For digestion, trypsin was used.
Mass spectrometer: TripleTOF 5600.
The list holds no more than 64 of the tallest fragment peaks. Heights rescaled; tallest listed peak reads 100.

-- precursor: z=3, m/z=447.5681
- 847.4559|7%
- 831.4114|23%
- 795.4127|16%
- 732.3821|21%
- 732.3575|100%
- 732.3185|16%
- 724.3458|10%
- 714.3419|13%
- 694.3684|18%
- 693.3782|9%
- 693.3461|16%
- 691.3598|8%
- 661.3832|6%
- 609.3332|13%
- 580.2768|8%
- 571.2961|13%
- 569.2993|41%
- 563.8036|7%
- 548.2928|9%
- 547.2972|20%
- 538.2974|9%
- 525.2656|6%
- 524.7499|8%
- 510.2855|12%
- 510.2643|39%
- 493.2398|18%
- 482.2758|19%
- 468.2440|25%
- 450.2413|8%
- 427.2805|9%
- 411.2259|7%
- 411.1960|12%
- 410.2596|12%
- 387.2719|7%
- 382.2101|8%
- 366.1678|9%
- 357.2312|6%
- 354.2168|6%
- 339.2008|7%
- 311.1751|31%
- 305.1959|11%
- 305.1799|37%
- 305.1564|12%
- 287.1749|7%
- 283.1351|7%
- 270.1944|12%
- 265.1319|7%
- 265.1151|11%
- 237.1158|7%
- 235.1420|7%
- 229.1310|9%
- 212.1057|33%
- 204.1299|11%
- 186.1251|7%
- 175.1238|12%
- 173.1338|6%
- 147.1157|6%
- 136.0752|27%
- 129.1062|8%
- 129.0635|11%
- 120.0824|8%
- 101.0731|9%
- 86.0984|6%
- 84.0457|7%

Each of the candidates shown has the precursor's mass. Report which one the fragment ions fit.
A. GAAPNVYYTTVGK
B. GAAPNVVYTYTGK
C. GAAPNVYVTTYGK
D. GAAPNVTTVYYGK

Choice B, GAAPNVVYTYTGK.

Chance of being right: 99%
Ions assigned:
m/z 129.06: b2
m/z 136.08: imm. Y
m/z 147.12: y1
m/z 186.13: y2-H2O
m/z 265.12: int(YT)
m/z 287.17: y3-H2O
m/z 305.18: y3
m/z 382.21: int(APNV)
m/z 411.20: b5
m/z 450.24: y4-H2O
m/z 468.24: y4
m/z 493.24: b6-NH3
m/z 510.26: b6
m/z 569.30: y5
m/z 571.30: y10++
m/z 609.33: b7
m/z 714.34: y6-H2O
m/z 732.36: y6
m/z 831.41: y7